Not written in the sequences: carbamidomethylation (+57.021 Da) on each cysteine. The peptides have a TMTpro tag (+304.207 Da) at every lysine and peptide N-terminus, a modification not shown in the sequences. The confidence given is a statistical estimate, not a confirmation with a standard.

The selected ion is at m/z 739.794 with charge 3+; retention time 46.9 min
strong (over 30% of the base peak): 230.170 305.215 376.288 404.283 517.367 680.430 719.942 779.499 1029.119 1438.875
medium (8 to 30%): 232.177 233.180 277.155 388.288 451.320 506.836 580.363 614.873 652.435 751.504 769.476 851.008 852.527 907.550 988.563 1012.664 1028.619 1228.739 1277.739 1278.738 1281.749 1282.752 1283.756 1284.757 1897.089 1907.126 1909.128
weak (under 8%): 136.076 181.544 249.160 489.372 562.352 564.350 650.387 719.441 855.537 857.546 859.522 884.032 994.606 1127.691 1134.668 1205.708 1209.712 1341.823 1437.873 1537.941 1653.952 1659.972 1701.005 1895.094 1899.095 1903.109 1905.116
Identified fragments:
136.08: imm Y
249.16: internal IY-CO
277.16: internal IY
305.22: intact tag
376.29: a1
404.28: b1
451.32: y1
489.37: a2
506.84: y3(2+)
517.37: b2
562.35: y2-H2O
564.35: y4(2+)
580.36: y2
614.87: y5(2+)
652.44: a3
680.43: b3
719.94: y7(2+)
751.50: a4
769.48: y8(2+)
779.50: b4
851.01: y9(2+)
859.52: internal PLTDK
884.03: b10(2+)
907.55: y10(2+)
988.56: internal PLTDKE
1012.66: y3
1127.69: y4
1205.71: b8
1228.74: y5
1341.82: y6
1438.88: y7
1537.94: y8
1701.01: y9
Best candidate: VIYVPLTDKEK - 0.99
Chemical formula: C85[13C]21H176N16[15N]6O27 | Bonds covered: 10 of 10 | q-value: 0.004 | Species: Mus musculus | Measured neutral mass: 2216.360 Da | Specificity: one end was not made by the enzyme | Residues the ladder does not order: none

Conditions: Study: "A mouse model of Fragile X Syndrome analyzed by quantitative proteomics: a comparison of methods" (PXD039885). organism=Mus musculus. Sample conditions: material: cerebellum; tmt mix: wild type and Fmr1 knockout. Protease used: trypsin. Data were collected with HCD fragmentation on Orbitrap Eclipse.